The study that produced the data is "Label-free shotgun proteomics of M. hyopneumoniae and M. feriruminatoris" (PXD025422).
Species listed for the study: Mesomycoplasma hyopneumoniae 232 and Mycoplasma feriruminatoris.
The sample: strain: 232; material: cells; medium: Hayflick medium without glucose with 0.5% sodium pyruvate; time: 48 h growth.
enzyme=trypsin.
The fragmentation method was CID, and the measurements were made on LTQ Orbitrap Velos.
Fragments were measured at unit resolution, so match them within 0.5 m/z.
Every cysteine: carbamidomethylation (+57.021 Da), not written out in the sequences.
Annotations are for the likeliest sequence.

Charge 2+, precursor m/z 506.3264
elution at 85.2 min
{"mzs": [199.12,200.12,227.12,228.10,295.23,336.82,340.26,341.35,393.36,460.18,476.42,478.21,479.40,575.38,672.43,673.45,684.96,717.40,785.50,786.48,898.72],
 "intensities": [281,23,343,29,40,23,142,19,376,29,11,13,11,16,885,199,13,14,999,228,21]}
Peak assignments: 575.38 is y5, 672.43 is y6 +P, 336.82 is y6++, 785.50 is y7 +L, 393.36 is y7++, 898.72 is y8 +I, 227.12 is b2 +LI, 340.26 is b3 +L, 199.12 is a2, 673.45 is y6 isotope, 786.48 is y7 isotope
Best candidate: LILPDSLLK [very strong]
Modifications: none; Elemental formula: C48H86N10O13; Theoretical neutral mass: 1010.6376 Da; Error: +0.7 ppm; Cleavages seen: 4 of 8; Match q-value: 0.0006; From protein: Leucine-rich repeat domain-containing protein (mhp254, Q601E8); Residues: 51-59; Precursor neutral mass: 1010.638 Da